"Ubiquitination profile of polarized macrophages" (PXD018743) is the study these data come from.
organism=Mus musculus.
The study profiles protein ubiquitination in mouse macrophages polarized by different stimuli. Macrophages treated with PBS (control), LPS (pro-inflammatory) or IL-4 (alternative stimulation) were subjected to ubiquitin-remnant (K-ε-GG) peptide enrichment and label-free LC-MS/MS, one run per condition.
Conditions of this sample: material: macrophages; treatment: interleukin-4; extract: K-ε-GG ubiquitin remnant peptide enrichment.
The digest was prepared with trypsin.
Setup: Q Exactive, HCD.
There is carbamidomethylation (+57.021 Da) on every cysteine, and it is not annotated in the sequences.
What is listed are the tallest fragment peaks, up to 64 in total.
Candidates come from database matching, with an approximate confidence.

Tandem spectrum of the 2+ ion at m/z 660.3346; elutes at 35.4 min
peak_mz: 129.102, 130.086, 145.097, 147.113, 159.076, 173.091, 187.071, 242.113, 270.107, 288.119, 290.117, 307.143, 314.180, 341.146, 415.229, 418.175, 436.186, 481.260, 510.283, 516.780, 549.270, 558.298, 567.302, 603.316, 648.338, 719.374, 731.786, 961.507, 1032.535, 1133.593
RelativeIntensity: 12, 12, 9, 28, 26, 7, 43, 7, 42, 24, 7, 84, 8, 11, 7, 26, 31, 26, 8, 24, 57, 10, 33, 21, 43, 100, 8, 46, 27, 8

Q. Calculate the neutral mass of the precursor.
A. M = (m/z − 1.00728) × 2 = 1318.655 Da.

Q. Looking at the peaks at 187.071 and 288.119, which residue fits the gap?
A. Gap 101.048: threonine (T), residue mass 101.048.

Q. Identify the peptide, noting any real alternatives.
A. DATAK(gg)AVLECK - 99%

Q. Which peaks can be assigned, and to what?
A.
719.374 → y6
307.143 → y2
549.270 → y4
961.507 → y7
187.071 → b2
648.338 → y5
270.107 → b3-H2O
567.302 → y9^2
436.186 → y3
147.113 → y1
481.260 → y7^2
159.076 → a2
418.175 → y3-H2O
288.119 → b3
516.780 → y8^2
129.102 → y1-H2O
130.086 → y1-NH3
341.146 → b4-H2O
558.298 → y9-H2O^2
145.097 → int. AT-CO
314.180 → int. AK(gg)
1133.593 → y9
415.229 → int. TAK(gg)
173.091 → int. AT
290.117 → y2-NH3

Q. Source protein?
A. E3 ubiquitin-protein ligase RNF213 (Rnf213, E9Q555), residues 4285 to 4295 (other genes whose proteins hold it: 1).

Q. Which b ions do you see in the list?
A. b2 and b3.